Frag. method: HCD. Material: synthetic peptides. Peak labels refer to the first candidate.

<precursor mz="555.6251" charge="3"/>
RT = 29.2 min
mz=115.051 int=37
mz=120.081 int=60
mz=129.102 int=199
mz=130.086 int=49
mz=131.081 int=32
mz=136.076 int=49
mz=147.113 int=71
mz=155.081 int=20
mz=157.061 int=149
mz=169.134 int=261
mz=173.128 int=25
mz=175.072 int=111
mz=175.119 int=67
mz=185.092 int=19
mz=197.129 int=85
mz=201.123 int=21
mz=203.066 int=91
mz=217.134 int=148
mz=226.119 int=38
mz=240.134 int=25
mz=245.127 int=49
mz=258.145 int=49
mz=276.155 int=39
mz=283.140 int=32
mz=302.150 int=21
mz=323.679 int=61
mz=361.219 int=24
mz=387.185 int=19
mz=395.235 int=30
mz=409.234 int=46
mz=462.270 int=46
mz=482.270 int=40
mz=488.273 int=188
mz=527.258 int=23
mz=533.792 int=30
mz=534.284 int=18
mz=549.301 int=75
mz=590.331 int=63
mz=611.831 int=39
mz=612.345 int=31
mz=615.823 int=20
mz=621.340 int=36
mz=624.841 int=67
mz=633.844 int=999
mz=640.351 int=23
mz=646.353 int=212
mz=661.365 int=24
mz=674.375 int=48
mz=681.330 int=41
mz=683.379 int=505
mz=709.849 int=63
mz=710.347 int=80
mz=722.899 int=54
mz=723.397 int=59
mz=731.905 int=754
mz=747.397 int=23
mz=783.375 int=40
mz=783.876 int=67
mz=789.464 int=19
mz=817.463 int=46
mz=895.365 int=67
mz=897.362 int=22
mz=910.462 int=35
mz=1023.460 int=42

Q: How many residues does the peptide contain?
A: It has 15 residues.

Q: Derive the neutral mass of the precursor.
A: Computed: 1663.853 Da. Method: (m/z − 1.00728) × 3.

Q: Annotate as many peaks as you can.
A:
y1 +R	175.119
y3 +VS	361.219
y4 +T	462.270
y5 +S	549.301
y6 +P	646.353
y6++	323.679
y7 +T	747.397
y8 +Y	910.462
y9++ +R	533.792
y10++ +L	590.331
y11++ +S	633.844
y12++ +V	683.379
y13++ +P	731.905
y13+++	488.273
b2 +SD	203.066
y2-NH3	245.127
y11-H2O++	624.841
y12-H2O++	674.375
y13-H2O++	722.899
y13-NH3++	723.397
a2	175.072
int PV-CO	169.134
int SL-CO	173.128
int PS	185.092
int PV	197.129
int SL	201.123
int TPST	387.185
immonium Y	136.076

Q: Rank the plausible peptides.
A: SDPVSLRYTPSTVSR (high, 99%)